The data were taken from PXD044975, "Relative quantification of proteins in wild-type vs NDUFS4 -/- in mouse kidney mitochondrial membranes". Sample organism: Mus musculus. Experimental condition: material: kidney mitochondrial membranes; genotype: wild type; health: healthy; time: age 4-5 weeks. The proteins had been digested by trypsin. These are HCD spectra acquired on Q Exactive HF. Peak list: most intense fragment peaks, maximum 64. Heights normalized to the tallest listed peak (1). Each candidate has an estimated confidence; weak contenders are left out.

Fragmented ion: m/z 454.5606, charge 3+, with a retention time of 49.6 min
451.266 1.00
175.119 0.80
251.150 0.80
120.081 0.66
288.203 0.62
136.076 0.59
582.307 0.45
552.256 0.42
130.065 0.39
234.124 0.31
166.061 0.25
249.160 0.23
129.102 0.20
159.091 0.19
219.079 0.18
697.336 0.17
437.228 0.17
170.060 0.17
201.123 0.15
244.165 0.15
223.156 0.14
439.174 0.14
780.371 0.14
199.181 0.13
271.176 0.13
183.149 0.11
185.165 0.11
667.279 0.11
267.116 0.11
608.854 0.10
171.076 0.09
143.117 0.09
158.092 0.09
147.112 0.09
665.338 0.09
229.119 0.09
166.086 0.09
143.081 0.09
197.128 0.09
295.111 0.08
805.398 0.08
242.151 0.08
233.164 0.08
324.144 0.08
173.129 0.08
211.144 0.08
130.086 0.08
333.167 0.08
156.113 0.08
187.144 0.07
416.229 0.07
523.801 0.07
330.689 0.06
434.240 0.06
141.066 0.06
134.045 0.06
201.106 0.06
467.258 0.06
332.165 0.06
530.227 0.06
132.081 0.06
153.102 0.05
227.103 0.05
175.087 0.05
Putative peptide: IHWDLDMYIR
Confidence: very high, 99%
Elemental formula: C63H92N16O16S
Mass error: +0.1 ppm
Intensity explained: 57%
Bond coverage: 8 of 9
Observed mass: 1360.660 Da
Stretches of unproven order: I1-H2
Marked peaks:
* 136.076 = imm Y
* 158.092 = y1-NH3
* 159.091 = imm W
* 175.119 = y1
* 201.123 = int DL-CO
* 223.156 = a2
* 229.119 = int DL
* 251.150 = b2
* 267.116 = int MY-CO
* 271.176 = y2-NH3
* 288.203 = y2
* 295.111 = int MY
* 324.144 = int HW
* 434.240 = y3-NH3
* 437.228 = b3
* 439.174 = int HWD
* 451.266 = y3
* 530.227 = int WDLD
* 552.256 = b4
* 582.307 = y4
* 665.338 = b5
* 697.336 = y5
* 780.371 = b6